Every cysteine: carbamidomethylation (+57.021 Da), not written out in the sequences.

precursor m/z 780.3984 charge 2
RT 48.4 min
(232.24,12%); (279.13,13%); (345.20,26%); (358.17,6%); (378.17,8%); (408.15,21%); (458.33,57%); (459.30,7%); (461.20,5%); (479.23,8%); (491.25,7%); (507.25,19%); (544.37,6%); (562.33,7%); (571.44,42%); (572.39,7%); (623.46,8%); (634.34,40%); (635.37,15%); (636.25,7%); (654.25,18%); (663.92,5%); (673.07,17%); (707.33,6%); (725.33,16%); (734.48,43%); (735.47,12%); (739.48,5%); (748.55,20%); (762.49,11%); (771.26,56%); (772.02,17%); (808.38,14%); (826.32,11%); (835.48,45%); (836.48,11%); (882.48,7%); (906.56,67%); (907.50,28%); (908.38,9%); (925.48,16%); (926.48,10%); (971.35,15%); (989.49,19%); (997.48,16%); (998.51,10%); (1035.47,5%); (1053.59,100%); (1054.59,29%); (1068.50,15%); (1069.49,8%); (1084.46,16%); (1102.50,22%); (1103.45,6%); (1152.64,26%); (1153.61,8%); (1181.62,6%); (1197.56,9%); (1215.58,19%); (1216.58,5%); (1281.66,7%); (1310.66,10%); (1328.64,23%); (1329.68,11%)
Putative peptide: YDEVM[+15.9949]ATYILLGR
Estimated confidence: 0.99
Lower-ranked matches: none
Mods: oxidation on M5
Calculated monoisotopic mass: 1558.7701 Da
Intensity explained: 76%
Bond coverage: 10 of 12
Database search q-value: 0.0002
Peaks accounted for: 232.24 is y2, 345.20 is y3, 458.33 is y4, 571.44 is y5, 734.48 is y6, 835.48 is y7, 906.56 is y8, 1053.59 is y9, 1152.64 is y10, 1281.66 is y11, 279.13 is b2, 408.15 is b3, 507.25 is b4, 654.25 is b5, 725.33 is b6, 826.32 is b7, 989.49 is b8, 1102.50 is b9, 1215.58 is b10, 1328.64 is b11, 1035.47 is y9-H2O, 707.33 is b6-H2O, 808.38 is b7-H2O, 971.35 is b8-H2O, 1084.46 is b9-H2O, 1197.56 is b10-H2O, 1310.66 is b11-H2O, 479.23 is a4, 771.26 is precursor-H2O++, 459.30 is y4 M+1, 572.39 is y5 M+1, 735.47 is y6 M+1, 836.48 is y7 M+1, 907.50 is y8 M+1, 1054.59 is y9 M+1, 1103.45 is b9 M+1, 1153.61 is y10 M+1, 1216.58 is b10 M+1, 1329.68 is b11 M+1

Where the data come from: Sample conditions: run type: standard; material: synthetic tryptic peptide pool. Instrument = Orbitrap Fusion ETD; fragmentation = CID. Fragment masses are of low resolution, good to about 0.5 m/z. Material: synthetic peptides.